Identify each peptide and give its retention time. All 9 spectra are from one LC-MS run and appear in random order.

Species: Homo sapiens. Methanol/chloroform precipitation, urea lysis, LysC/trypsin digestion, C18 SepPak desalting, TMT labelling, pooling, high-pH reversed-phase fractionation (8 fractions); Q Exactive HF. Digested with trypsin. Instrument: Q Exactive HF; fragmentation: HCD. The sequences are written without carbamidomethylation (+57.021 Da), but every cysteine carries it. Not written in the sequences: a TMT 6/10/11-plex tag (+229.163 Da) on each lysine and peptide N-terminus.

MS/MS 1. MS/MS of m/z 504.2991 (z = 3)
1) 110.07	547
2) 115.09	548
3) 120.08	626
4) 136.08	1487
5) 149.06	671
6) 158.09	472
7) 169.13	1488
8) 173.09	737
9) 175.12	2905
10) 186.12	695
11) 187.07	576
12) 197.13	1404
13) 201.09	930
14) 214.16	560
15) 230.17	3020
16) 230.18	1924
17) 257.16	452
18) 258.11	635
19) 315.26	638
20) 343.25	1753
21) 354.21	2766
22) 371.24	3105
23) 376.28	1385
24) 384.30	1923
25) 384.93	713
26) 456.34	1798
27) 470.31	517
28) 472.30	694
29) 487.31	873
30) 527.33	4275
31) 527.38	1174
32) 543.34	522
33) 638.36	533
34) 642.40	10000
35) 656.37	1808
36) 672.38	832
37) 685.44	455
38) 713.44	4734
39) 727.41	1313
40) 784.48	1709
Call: ILADAAAEGVPVR
Estimated confidence: 99%
Other candidates: n/a
Assignments:
175.12 → y1 +R
371.24 → y3 +PV
186.12 → y3^2+
470.31 → y4 +V
527.33 → y5 +G
656.37 → y6 +E
727.41 → y7 +A
343.25 → b1 +I
456.34 → b2 +L
527.38 → b3 +A
642.40 → b4 +D
713.44 → b5 +A
784.48 → b6 +A
158.09 → y1-17
257.16 → y2-17
354.21 → y3-17
638.36 → y6-18
315.26 → a1
685.44 → a5
169.13 → internal-VP-28
173.09 → internal-AE-28
187.07 → internal-AD
197.13 → internal-VP
201.09 → internal-AE
258.11 → internal-ADA
230.17 → intact tag
Recorded at 82.6 min

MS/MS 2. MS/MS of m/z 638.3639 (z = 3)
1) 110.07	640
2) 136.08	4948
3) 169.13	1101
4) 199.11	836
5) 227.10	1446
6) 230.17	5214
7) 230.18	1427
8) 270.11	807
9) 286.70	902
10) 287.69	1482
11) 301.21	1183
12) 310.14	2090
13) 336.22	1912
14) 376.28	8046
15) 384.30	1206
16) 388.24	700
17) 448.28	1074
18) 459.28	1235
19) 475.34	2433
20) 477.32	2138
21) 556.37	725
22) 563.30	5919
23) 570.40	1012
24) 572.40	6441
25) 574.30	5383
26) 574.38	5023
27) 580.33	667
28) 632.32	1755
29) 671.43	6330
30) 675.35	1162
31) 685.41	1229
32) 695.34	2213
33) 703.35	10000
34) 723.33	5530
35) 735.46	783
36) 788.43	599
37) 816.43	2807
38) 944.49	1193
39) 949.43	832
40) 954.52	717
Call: SAADELQANLPPTK
Estimated confidence: 99%
Other candidates: n/a
Assignments:
376.28 → y1 +K
477.32 → y2 +T
574.38 → y3 +P
287.69 → y3^2+
671.43 → y4 +P
336.22 → y4^2+
388.24 → b2 +SA
459.28 → b3 +A
574.30 → b4 +D
703.35 → b5 +E
816.43 → b6 +L
944.49 → b7 +Q
556.37 → y3-18
675.35 → a5
788.43 → a6
199.11 → internal-PT
230.17 → intact tag
Probably mixed in: AFDCPETEYPVK, charge 3, m/z 638.66; its peaks: b2 448.28, y2 475.34, b3 563.30, y3 572.40, b4 723.33, y4 735.46, b6 949.43
Recorded at 71.4 min

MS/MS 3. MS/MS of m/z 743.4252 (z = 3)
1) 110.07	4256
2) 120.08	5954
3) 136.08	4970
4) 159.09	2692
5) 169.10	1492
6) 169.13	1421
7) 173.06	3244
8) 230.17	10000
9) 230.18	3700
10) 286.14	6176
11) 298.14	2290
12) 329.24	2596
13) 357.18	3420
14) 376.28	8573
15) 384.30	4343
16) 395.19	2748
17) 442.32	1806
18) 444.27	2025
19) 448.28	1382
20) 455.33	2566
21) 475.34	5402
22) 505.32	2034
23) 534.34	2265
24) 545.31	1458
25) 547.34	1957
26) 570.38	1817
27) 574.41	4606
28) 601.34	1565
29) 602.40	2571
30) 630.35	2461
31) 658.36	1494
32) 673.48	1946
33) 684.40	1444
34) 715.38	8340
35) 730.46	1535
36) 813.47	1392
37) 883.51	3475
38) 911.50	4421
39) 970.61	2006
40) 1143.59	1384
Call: LEEGGPVYSPPAEVVVK
Estimated confidence: 99%
Other candidates: n/a
Assignments:
376.28 → y1 +K
475.34 → y2 +V
574.41 → y3 +V
673.48 → y4 +V
970.61 → y7 +PAE
534.34 → y8^2+ +P
601.34 → b3 +LEE
658.36 → b4 +G
715.38 → b5 +G
911.50 → b7 +PV
1143.59 → b9-18
883.51 → a7
298.14 → internal-PAE
395.19 → internal-PPAE
136.08 → immonium Y
230.17 → intact tag
Recorded at 97.0 min

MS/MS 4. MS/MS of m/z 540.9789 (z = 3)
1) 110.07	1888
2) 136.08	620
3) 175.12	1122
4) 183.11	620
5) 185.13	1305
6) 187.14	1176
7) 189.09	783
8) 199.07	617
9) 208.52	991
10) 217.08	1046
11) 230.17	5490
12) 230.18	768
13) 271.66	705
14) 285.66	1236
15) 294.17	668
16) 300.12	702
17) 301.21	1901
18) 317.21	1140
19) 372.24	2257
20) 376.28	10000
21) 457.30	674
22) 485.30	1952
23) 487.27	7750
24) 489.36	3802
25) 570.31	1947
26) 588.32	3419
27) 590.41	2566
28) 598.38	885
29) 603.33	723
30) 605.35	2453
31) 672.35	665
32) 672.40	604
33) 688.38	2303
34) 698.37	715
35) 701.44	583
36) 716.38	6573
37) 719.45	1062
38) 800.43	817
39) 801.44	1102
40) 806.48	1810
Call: AADTQVSETLK
Estimated confidence: 99%
Other candidates: n/a
Assignments:
376.28 → y1 +K
489.36 → y2 +L
590.41 → y3 +T
719.45 → y4 +E
806.48 → y5 +S
301.21 → b1 +A
372.24 → b2 +A
487.27 → b3 +D
588.32 → b4 +T
716.38 → b5 +Q
701.44 → y4-18
570.31 → b4-18
698.37 → b5-18
688.38 → a5
189.09 → internal-DT-28
199.07 → internal-DT-18
217.08 → internal-DT
230.17 → intact tag
Recorded at 46.4 min

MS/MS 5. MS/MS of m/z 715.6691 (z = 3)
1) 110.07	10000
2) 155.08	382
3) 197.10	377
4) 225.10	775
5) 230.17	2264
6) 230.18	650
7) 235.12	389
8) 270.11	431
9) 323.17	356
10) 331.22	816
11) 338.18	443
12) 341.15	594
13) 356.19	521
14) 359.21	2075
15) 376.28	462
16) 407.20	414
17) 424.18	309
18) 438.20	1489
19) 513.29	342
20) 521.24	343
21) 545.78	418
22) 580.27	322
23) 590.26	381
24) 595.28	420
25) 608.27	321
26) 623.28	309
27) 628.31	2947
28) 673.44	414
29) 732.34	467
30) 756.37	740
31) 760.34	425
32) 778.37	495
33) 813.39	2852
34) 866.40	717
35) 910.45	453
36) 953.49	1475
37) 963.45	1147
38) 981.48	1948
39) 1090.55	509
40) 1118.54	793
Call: EPGDQGPAHPPGADM(+15.99)SHSL
Estimated confidence: 99%
Other candidates: n/a
Assignments:
356.19 → y3 +HSL
590.26 → y5 +M(+15.99)S
359.21 → b1 +E
513.29 → b3 +PG
628.31 → b4 +D
756.37 → b5 +Q
813.39 → b6 +G
910.45 → b7 +P
981.48 → b8 +A
1118.54 → b9 +H
778.37 → b14^2+
338.18 → y3-18
866.40 → y9-64
963.45 → y10-64
331.22 → a1
953.49 → a8
1090.55 → a9
155.08 → internal-PG
197.10 → internal-SH-28
225.10 → internal-SH
235.12 → internal-HP
270.11 → internal-PGD
323.17 → internal-PPGA
341.15 → internal-PGAD
438.20 → internal-PPGAD
110.07 → immonium H
230.17 → intact tag
Recorded at 28.2 min

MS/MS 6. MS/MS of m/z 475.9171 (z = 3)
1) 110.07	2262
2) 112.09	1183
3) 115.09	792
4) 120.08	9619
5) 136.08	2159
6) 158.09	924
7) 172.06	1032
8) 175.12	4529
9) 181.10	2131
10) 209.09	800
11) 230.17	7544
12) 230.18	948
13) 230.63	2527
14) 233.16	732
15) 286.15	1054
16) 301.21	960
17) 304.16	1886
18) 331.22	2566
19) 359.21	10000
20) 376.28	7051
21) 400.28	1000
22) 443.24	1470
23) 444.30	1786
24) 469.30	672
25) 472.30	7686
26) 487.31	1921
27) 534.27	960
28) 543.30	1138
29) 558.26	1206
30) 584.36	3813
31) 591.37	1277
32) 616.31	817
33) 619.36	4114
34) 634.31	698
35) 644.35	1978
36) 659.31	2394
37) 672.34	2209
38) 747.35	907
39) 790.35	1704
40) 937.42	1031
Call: ELFMTDRER
Estimated confidence: 99%
Other candidates: n/a
Assignments:
175.12 → y1 +R
304.16 → y2 +E
230.63 → y3^2+ +R
534.27 → y8^2+
359.21 → b1 +E
472.30 → b2 +L
619.36 → b3 +F
158.09 → y1-17
286.15 → y2-18
443.24 → y3-17
558.26 → y4-17
659.31 → y5-17
790.35 → y6-17
937.42 → y7-17
331.22 → a1
444.30 → a2
591.37 → a3
112.09 → immonium R-17
120.08 → immonium F
230.17 → intact tag
Recorded at 40.7 min

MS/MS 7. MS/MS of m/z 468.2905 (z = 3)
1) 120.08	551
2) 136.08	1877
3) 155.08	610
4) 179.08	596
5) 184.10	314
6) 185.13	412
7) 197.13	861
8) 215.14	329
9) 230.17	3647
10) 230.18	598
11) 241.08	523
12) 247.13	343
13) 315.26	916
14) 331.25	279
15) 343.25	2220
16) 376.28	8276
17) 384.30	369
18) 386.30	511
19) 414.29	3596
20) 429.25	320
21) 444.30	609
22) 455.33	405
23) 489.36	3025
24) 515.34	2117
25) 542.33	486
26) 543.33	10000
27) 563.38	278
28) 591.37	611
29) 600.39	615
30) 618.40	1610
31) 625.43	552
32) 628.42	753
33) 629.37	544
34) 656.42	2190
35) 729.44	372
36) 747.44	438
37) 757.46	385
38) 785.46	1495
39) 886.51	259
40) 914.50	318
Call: LAEIEEIK
Estimated confidence: 99%
Other candidates: n/a
Assignments:
376.28 → y1 +K
489.36 → y2 +I
618.40 → y3 +E
747.44 → y4 +E
343.25 → b1 +L
414.29 → b2 +A
543.33 → b3 +E
656.42 → b4 +I
785.46 → b5 +E
914.50 → b6 +E
600.39 → y3-18
729.44 → y4-18
315.26 → a1
386.30 → a2
515.34 → a3
628.42 → a4
757.46 → a5
886.51 → a6
230.17 → intact tag
Recorded at 86.7 min

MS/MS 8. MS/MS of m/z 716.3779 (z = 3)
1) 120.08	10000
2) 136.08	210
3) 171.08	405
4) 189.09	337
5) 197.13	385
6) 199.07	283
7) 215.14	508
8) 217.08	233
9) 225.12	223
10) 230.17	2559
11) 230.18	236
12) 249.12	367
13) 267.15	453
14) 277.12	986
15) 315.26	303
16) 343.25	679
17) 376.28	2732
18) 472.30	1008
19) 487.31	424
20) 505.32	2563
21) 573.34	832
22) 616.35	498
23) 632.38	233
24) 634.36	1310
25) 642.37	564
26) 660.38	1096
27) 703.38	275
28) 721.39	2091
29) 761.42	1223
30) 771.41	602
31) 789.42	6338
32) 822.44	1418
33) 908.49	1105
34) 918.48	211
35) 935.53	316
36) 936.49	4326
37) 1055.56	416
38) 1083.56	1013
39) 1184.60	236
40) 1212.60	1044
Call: LETSEFFELTSEEK
Estimated confidence: 99%
Other candidates: n/a
Assignments:
376.28 → y1 +K
505.32 → y2 +E
634.36 → y3 +E
721.39 → y4 +S
822.44 → y5 +T
935.53 → y6 +L
343.25 → b1 +L
472.30 → b2 +E
573.34 → b3 +T
660.38 → b4 +S
789.42 → b5 +E
936.49 → b6 +F
1083.56 → b7 +F
1212.60 → b8 +E
487.31 → y2-18
616.35 → y3-18
703.38 → y4-18
642.37 → b4-18
771.41 → b5-18
918.48 → b6-18
315.26 → a1
632.38 → a4
761.42 → a5
908.49 → a6
1055.56 → a7
1184.60 → a8
171.08 → internal-TS-18
189.09 → internal-TS
197.13 → internal-LT-18
199.07 → internal-SE-18
215.14 → internal-LT
217.08 → internal-SE
249.12 → internal-EF-28
277.12 → internal-EF
120.08 → immonium F
230.17 → intact tag
Recorded at 118.5 min

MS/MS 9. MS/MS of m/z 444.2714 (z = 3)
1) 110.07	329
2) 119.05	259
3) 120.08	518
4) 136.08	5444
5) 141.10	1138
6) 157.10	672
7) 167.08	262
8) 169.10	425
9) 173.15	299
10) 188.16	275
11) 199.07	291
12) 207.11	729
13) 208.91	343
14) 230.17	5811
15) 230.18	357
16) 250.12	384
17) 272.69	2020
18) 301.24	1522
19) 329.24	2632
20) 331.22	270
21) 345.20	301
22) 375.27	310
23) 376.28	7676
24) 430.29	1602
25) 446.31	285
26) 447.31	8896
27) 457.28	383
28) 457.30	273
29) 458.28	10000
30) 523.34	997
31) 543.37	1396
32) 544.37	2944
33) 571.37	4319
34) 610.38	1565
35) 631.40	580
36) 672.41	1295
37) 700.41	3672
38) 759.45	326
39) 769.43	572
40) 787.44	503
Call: VELESPAK
Estimated confidence: 99%
Other candidates: n/a
Assignments:
376.28 → y1 +K
447.31 → y2 +A
544.37 → y3 +P
272.69 → y3^2+
631.40 → y4 +S
329.24 → b1 +V
458.28 → b2 +E
571.37 → b3 +L
700.41 → b4 +E
787.44 → b5 +S
769.43 → b5-18
301.24 → a1
430.29 → a2
543.37 → a3
672.41 → a4
759.45 → a5
141.10 → internal-PA-28
169.10 → internal-PA
230.17 → intact tag
Recorded at 52.0 min